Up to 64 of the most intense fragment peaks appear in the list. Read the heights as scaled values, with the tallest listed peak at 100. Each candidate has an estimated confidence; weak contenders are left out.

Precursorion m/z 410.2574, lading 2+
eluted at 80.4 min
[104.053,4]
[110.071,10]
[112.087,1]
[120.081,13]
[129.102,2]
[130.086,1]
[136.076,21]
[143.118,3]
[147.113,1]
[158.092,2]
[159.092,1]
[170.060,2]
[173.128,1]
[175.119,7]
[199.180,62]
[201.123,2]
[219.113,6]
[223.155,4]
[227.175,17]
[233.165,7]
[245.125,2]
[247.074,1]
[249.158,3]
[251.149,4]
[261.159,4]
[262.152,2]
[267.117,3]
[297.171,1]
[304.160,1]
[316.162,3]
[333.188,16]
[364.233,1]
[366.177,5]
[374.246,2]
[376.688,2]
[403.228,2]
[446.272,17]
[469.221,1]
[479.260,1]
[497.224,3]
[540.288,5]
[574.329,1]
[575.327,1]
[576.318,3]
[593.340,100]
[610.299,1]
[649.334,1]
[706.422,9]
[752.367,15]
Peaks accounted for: y1 +R (175.119), y2 +S (262.152), y3 +A (333.188), y4 +L (446.272), y5 +F (593.340), y5²⁺ (297.171), y6 +I (706.422), b2 +LI (227.175), b3 +F (374.246), y1-NH3 (158.092), y2-NH3 (245.125), y3-NH3 (316.162), y5-H2O (575.327), y5-NH3 (576.318), a2 (199.180), int. IF-CO (233.165), int. IF (261.159), imm. R-NH3 (112.087), imm. F (120.081)
Best hit: LIFLASR, probability 98%
Calculated mass: 818.5014 Da
Error: -1.4 ppm
Share of listed intensity explained: 71%
Cleavages seen: 6 of 6
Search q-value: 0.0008

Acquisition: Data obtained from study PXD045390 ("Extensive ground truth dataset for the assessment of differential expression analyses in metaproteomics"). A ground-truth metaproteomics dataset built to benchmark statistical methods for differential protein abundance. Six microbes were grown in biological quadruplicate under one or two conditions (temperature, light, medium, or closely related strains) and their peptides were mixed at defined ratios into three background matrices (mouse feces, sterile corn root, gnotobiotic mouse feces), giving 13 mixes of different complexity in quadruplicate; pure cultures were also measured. Digestion protease: trypsin. Data were collected with HCD fragmentation on Orbitrap Exploris 480.